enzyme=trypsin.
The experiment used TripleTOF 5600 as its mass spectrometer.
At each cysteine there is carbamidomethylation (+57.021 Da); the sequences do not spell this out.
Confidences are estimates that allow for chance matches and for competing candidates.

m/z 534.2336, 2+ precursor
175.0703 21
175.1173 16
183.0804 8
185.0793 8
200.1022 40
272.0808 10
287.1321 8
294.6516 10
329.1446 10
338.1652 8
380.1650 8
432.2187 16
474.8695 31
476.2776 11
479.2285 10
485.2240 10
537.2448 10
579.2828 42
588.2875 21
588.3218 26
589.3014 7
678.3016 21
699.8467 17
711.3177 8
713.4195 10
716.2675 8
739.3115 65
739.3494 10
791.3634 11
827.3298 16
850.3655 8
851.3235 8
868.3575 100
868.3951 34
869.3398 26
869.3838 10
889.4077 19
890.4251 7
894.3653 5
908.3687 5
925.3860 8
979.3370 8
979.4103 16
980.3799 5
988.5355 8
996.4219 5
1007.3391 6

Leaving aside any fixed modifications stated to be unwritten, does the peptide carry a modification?
No modification to report.

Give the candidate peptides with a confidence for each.
AQECFQER 0.99

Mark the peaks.
868.3575 y6 | 739.3115 y5 | 579.2828 y4 | 200.1022 b2 | 175.1173 y1 | 432.2187 y3 | 329.1446 b3 | 287.1321 y2-NH3 | 850.3655 y6-H2O | 851.3235 y6-NH3 | 996.4219 y7